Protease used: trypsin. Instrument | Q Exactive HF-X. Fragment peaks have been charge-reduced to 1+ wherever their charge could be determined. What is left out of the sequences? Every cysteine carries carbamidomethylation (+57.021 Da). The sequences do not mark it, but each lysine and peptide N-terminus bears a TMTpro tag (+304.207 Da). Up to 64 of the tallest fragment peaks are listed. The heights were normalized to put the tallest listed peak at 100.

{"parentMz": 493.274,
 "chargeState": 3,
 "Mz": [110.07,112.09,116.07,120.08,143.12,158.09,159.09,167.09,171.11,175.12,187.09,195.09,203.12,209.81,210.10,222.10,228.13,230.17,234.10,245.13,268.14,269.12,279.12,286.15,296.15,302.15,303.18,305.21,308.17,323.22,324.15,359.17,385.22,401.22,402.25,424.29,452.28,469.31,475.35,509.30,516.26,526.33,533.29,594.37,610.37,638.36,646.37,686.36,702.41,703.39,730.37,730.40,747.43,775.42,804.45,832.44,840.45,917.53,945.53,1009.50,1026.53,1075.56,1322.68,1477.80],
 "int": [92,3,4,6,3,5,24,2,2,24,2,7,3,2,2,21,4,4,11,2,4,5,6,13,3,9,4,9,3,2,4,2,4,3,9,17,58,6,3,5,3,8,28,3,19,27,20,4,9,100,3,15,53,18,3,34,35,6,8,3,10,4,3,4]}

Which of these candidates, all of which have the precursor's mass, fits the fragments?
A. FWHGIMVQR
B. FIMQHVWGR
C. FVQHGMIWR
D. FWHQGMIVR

Option A: FWHGIMVQR.

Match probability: 99%
Assigned peaks: immonium H at 110.07; immonium R-17 at 112.09; immonium F at 120.08; GI-28 internal at 143.12; y_1-17 at 158.09; immonium W at 159.09; HG-28 internal at 167.09; GI internal at 171.11; y_1 at 175.12; HG internal at 195.09; VQ internal at 228.13; IM internal at 245.13; y_2-17 at 286.15; WH-28 internal at 296.15; GIM internal at 302.15; y_2 at 303.18; tag ion at 305.21; HGI internal at 308.17; WH internal at 324.15; MVQ internal at 359.17; y_3-17 at 385.22; GIMV internal at 401.22; y_3 at 402.25; a_1 at 424.29; b_1 at 452.28; y_4-17 at 516.26; y_4 at 533.29; a_2 at 610.37; b_2 at 638.36; y_5 at 646.37; y_6-17 at 686.36; y_6 at 703.39; a_3 at 747.43; b_3 at 775.42; a_4 at 804.45; b_4 at 832.44; y_7 at 840.45; a_5 at 917.53; b_5 at 945.53; y_8-17 at 1009.50; y_8 at 1026.53; p at 1477.80